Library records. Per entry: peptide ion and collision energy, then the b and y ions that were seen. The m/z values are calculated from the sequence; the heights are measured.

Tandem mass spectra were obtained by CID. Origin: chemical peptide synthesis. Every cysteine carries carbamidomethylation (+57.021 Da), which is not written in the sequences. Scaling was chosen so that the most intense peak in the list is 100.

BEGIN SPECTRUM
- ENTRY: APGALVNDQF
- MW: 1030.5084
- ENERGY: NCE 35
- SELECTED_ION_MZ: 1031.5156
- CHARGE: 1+
409.172 [1] "y3"
410.240 [20] "b5"
509.308 [53] "b6"
523.215 [10] "y4"
622.283 [19] "y5"
623.351 [27] "b7"
735.367 [22] "y6"
738.378 [100] "b8"
806.404 [5] "y7"
863.426 [30] "y8"
866.437 [76] "b9"
960.479 [33] "y9"
END SPECTRUM

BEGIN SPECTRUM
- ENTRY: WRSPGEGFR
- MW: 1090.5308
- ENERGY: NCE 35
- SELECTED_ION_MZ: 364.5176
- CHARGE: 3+
175.119 [20] "y1"
190.108 [5] "y3++"
215.614 [1] "b3++"
254.629 [3] "y4++"
264.140 [2] "b4++"
283.140 [2] "y5++"
292.651 [16] "b5++"
322.187 [13] "y2"
331.666 [8] "y6++"
343.188 [24] "b2"
357.172 [43] "b6++"
375.182 [10] "y7++"
379.209 [91] "y3"
385.683 [5] "b7++"
430.220 [10] "b3"
453.233 [100] "y8++"
459.217 [3] "b8++"
508.251 [15] "y4"
527.273 [4] "b4"
565.273 [7] "y5"
584.294 [7] "b5"
713.337 [2] "b6"
END SPECTRUM

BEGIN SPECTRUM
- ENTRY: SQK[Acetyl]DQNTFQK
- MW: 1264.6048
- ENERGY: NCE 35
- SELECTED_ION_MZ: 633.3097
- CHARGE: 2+
216.098 [16] "b2"
275.171 [14] "y2"
315.148 [1] "b5++"
319.169 [1] "y5++"
372.170 [3] "b6++"
386.203 [31] "b3"
422.240 [32] "y3"
501.230 [21] "b4"
523.287 [30] "y4"
525.764 [62] "y8++"
560.257 [3] "b9++"
589.794 [5] "y9++"
743.332 [12] "b6"
765.389 [29] "y6"
844.380 [15] "b7"
880.416 [100] "y7"
991.448 [13] "b8"
1050.521 [86] "y8"
1119.506 [22] "b9"
END SPECTRUM

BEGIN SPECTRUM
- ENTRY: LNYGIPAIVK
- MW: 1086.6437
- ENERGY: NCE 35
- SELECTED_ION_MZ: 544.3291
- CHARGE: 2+
228.134 [31] "b2"
246.181 [5] "y2"
359.265 [4] "y3"
391.198 [28] "b3"
430.302 [3] "y4"
430.766 [41] "y8++"
448.219 [11] "b4"
487.787 [17] "y9++"
527.355 [100] "y5"
561.303 [19] "b5"
640.439 [14] "y6"
658.356 [1] "b6"
697.461 [54] "y7"
729.393 [3] "b7"
842.477 [2] "b8"
860.524 [71] "y8"
941.545 [2] "b9"
974.567 [1] "y9"
END SPECTRUM